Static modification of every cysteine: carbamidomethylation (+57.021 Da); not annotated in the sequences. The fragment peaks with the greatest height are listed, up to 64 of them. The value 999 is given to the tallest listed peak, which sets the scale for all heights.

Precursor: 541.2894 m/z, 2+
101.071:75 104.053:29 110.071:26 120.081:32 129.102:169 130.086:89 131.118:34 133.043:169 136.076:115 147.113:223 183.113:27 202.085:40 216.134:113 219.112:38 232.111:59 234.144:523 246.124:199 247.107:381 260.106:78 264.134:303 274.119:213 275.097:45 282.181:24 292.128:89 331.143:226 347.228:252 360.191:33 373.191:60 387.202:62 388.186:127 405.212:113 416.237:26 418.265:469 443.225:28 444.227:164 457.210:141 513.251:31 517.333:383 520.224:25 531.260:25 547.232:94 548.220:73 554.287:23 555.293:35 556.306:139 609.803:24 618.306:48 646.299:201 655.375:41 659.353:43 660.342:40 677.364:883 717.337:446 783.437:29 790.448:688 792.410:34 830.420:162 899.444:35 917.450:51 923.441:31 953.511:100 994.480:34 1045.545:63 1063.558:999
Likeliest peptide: QYLCVALSK
P(correct): 99%
Calculated monoisotopic mass: 1080.5638 Da
Cleavages seen: 8 of 8
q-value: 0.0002
Precursor neutral mass: 1080.564 Da
Order taken from the database: none
Peak annotations:
101.071 75 a1
104.053 29 ?
110.071 26 ?
120.081 32 ?
129.102 169 y1-H2O
130.086 89 y1-NH3
131.118 34 ?
133.043 169 imm C(cam)
136.076 115 imm Y
147.113 223 y1
183.113 27 ?
202.085 40 ?
216.134 113 y2-H2O
219.112 38 ?
232.111 59 int CV-CO
234.144 523 y2
246.124 199 ?
247.107 381 ?
260.106 78 int CV
264.134 303 a2
274.119 213 b2-H2O
275.097 45 ?
282.181 24 ?
292.128 89 b2
331.143 226 int CVA
347.228 252 y3
360.191 33 ?
373.191 60 int LCV
387.202 62 b3-H2O
388.186 127 b3-NH3
405.212 113 b3
416.237 26 ?
418.265 469 y4
443.225 28 ?
444.227 164 int LCVA
457.210 141 ?
513.251 31 ?
517.333 383 y5
520.224 25 ?
531.260 25 ?
547.232 94 b4-H2O
548.220 73 b4-NH3
554.287 23 ?
555.293 35 ?
556.306 139 ?
609.803 24 ?
618.306 48 ?
646.299 201 b5-H2O
655.375 41 ?
659.353 43 y6-H2O
660.342 40 y6-NH3
677.364 883 y6
717.337 446 b6-H2O
783.437 29 ?
790.448 688 y7
792.410 34 ?
830.420 162 b7-H2O
899.444 35 ?
917.450 51 b8-H2O
923.441 31 ?
953.511 100 y8
994.480 34 ?
1045.545 63 ?
1063.558 999 ?

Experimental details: Protease: trypsin. Which instrument? Orbitrap Fusion Lumos.